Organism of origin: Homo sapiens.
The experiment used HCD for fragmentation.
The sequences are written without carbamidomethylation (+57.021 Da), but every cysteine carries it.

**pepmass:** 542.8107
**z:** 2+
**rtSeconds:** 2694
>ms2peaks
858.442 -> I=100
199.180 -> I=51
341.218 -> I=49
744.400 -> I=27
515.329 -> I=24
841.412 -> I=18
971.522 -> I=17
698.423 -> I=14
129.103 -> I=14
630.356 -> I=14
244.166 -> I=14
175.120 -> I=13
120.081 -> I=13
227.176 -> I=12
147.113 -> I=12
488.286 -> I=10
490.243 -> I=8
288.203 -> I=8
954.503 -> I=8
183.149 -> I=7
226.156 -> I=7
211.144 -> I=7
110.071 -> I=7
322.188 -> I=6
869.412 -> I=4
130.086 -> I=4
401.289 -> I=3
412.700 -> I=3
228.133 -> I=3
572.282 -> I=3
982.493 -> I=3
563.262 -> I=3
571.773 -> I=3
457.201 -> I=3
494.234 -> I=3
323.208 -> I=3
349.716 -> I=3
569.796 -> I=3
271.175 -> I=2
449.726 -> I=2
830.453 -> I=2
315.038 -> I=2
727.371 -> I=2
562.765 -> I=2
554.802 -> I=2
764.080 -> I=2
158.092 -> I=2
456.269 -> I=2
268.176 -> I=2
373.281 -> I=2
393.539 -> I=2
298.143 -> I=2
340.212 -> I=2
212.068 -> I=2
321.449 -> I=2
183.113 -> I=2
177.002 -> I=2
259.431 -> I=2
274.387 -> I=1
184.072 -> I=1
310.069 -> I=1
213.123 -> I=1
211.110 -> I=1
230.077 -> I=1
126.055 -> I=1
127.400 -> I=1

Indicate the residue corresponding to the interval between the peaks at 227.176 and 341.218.
The distance between the peaks is 114.042, which fits the residue mass of asparagine (N), 114.043.

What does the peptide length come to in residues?
It contains 9 residues.

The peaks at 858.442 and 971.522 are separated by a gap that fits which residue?
Here the gap is 113.080, a match for leucine or isoleucine (L/I) with its residue mass of 113.084.

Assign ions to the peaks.
158.092 → y1-17
175.120 → y1
199.180 → a2
227.176 → b2
228.133 → int. LN
230.077 → int. ND
271.175 → y2-17
288.203 → y2
323.208 → b3-18
341.218 → b3
401.289 → y3
457.201 → int. LNND
515.329 → y4
630.356 → y5
727.371 → y6-17
744.400 → y6
841.412 → y7-17
858.442 → y7
954.503 → y8-17
971.522 → y8

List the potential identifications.
LLNNDNLLR (confidence 99%)

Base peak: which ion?
The peak at m/z 858.442 is y7: the last 7 residues (NNDNLLR), charge 1+.

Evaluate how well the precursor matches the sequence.
Theoretical m/z 542.8091; mass error +2.9 ppm.

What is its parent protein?
F-actin-capping protein subunit alpha-1 (CAPZA1, P52907), residues 39 to 47 (other genes whose proteins hold it: 1).

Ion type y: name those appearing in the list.
y1, y2, y3, y4, y5, y6, y7 and y8.